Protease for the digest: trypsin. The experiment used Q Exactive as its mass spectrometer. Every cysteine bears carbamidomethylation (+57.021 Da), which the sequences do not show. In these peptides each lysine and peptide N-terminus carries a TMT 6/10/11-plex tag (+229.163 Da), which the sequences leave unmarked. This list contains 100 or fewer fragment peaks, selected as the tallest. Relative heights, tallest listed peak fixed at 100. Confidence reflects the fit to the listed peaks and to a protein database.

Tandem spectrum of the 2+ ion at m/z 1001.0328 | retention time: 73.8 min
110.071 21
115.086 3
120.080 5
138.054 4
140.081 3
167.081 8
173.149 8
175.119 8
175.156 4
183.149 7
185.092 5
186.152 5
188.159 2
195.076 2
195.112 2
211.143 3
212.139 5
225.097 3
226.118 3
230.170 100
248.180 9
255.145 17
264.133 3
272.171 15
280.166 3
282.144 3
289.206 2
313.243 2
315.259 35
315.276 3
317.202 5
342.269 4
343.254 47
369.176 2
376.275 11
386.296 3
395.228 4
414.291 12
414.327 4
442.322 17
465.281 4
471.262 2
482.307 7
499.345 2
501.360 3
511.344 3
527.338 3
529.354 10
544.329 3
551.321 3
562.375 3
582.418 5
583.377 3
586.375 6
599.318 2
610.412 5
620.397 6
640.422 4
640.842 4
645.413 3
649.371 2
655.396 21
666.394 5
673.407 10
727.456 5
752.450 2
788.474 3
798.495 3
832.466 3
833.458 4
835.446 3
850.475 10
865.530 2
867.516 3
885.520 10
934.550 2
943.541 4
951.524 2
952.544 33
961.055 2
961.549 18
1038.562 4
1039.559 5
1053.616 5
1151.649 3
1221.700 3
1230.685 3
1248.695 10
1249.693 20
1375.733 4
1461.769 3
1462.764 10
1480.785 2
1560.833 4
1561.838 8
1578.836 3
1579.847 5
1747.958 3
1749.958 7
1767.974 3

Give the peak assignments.
175.119 -> y1; 272.171 -> y2; 482.307 -> y4; 666.394 -> y6; 850.475 -> y8; 951.524 -> y9; 1038.562 -> y10; 1151.649 -> y11; 1248.695 -> y12; 343.254 -> b1; 442.322 -> b2; 529.354 -> b3; 586.375 -> b4; 255.145 -> y2-NH3; 465.281 -> y4-NH3; 649.371 -> y6-NH3; 832.466 -> y8-H2O; 833.458 -> y8-NH3; 1230.685 -> y12-H2O; 1461.769 -> y15-H3PO4; 1560.833 -> y16-H3PO4; 511.344 -> b3-H2O; 655.396 -> b5-H3PO4; 752.450 -> b6-H3PO4; 865.530 -> b7-H3PO4; 1053.616 -> b9-H3PO4; 315.259 -> a1; 414.327 -> a2; 501.360 -> a3; 264.133 -> internal PSP-H2O; 282.144 -> internal PSP; 369.176 -> internal PSPS; 395.228 -> internal PSPL; 230.170 -> whole tag; 1039.559 -> y10 isotope

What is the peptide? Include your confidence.
IVSGS(+79.97)PISTPSPSPLPR, 99%